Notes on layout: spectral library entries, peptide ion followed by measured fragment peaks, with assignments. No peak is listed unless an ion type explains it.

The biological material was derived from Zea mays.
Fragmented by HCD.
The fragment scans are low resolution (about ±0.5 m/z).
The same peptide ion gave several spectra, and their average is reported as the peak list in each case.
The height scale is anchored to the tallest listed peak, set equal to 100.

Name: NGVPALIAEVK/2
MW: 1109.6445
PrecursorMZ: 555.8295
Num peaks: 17
129.1 39 y1-H2O
144.1 22 a2
147.1 21 y1
155.1 6 b2-NH3
172.1 100 b2
228.1 8 y2-H2O
243.2 9 a3
246.2 19 y2
253.1 12 b3-H2O
254.1 37 b3-NH3
271.1 78 b3
357.2 10 y3-H2O
375.2 9 y3
446.2 17 y4
559.3 12 y5
672.4 16 y6
840.6 83 y8
Assignment confidence: near certain, 99%